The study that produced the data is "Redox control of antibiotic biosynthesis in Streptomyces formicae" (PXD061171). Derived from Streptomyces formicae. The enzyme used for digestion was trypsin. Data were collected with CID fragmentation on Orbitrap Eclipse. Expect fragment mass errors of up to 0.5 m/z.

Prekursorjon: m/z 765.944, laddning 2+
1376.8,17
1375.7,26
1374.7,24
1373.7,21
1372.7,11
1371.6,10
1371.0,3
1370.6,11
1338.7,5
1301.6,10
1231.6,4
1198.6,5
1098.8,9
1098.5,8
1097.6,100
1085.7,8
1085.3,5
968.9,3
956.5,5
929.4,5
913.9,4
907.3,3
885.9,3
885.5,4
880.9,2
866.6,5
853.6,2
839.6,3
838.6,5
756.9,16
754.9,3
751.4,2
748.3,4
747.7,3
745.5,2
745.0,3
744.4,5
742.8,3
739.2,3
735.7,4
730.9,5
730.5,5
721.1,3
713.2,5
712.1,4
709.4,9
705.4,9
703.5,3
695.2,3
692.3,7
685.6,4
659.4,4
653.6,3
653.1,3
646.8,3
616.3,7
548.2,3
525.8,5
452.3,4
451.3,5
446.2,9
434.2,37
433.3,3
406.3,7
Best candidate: (tmtpro)-EPAGLLAELSAR
Posterior probability: 99%
Close rivals: -
Chemical formula: C61[13C]7H116N16[15N]2O21 | Calculated mass: 1529.8738 Da | Explained intensity: 42% | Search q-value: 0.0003 | Precursor neutral mass: 1529.873 Da | Order not shown by the fragments: P2-A3, S10-R12
Interpreted peaks: 406.3 -> a1, 434.2 -> b1, 446.2 -> y4, 659.4 -> b4, 744.4 -> a5, 756.9 -> precursor-H2O^2+, 885.5 -> b6, 929.4 -> y9, 956.5 -> b7, 1085.7 -> b8, 1097.6 -> y11, 1098.5 -> y11 isotope, 1198.6 -> b9, 1338.7 -> b11-H2O